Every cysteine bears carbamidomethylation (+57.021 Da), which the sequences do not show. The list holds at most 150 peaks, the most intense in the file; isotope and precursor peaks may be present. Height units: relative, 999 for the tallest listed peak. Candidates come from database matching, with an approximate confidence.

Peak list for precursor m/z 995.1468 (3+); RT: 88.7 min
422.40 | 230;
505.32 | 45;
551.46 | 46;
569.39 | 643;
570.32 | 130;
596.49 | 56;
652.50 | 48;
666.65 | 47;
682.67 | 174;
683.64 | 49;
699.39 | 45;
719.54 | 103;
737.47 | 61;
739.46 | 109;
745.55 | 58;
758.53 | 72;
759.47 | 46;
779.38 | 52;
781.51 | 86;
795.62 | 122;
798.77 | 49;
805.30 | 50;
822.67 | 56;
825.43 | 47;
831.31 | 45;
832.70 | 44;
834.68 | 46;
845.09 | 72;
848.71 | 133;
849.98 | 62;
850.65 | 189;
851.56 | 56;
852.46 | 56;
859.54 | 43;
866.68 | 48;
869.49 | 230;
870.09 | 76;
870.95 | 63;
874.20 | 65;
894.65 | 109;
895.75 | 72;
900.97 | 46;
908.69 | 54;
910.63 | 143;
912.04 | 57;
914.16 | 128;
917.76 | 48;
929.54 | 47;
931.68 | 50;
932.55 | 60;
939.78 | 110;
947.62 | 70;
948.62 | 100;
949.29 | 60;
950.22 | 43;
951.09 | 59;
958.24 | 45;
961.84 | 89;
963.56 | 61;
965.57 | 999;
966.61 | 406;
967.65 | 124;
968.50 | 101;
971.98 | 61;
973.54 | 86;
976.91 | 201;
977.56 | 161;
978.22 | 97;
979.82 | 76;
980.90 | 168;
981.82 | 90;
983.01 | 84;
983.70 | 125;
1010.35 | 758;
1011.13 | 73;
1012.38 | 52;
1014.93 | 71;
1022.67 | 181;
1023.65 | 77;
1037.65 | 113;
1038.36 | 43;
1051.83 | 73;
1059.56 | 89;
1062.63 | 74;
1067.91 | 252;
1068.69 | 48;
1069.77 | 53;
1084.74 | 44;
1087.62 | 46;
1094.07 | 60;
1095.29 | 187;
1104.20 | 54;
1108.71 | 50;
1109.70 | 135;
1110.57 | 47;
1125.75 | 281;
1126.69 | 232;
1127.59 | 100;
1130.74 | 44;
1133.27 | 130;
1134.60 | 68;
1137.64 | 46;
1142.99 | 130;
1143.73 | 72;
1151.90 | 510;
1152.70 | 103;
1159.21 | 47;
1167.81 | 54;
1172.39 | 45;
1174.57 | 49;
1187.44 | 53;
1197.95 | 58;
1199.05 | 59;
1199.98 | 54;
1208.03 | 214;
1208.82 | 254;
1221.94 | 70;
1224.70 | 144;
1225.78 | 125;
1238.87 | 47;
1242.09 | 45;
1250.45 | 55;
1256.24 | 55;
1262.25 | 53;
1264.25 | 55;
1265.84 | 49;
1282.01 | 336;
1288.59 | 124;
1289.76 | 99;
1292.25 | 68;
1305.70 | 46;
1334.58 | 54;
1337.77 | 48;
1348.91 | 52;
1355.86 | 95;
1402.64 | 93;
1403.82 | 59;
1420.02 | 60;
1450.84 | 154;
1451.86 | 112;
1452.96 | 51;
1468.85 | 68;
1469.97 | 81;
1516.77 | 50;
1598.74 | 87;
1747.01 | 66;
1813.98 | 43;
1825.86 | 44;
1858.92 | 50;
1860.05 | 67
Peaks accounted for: 965.57 = b8 | 1010.35 = y17²⁺ | 569.39 = y4 | 1151.90 = b20²⁺ | 966.61 = b8 iso1 | 1282.01 = b22²⁺ | 1125.75 = y9 | 1067.91 = y18²⁺ | 1126.69 = y9 iso1 | 422.40 = y3 | 850.65 = b7 | 1095.29 = b19²⁺ | 682.67 = y5 | 1450.84 = y12-H2O | 910.63 = y7 | 848.71 = y14²⁺ | 570.32 = y4 iso1 | 1133.27 = y19²⁺ | 1288.59 = b11 | 795.62 = y6 | 1037.65 = b18²⁺ | 1451.86 = y12-H2O iso1 | 719.54 = b6 | 1289.76 = b11 iso1 | 1402.64 = b12 | 961.84 = y16²⁺ | 1062.63 = b9 | 758.53 = b13²⁺ | 1468.85 = y12 | 1860.05 = b16 iso1 | 1403.82 = b12 iso1 | 851.56 = b7 iso1 | 1262.25 = y21²⁺ | 1108.71 = y9-NH3 | 1858.92 = b16 | 683.64 = y5 iso1 | 1238.87 = y10 | 551.46 = y4-H2O
Ranking: {"IISFEEMDPPENIDDIQSDLIFFQK": "99%"}
Mods: none
Matched intensity: 47%
Bond coverage: 15 of 24
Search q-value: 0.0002
Protein: Interleukin-18 (Il18, P70380)
Residues: 114-138
Neutral mass: 2982.419 Da
Stretches of unproven order: I1-F4, P10-E11, Q17-S18, F23-K25

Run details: Organism: Mus musculus. Sample conditions: run type: fraction series; material: brain; extract: whole proteome, in-gel tryptic digest; fraction: 11. Digest: trypsin. How were the spectra acquired? On LTQ Orbitrap, using CID. Fragment masses are of low resolution, good to about 0.5 m/z.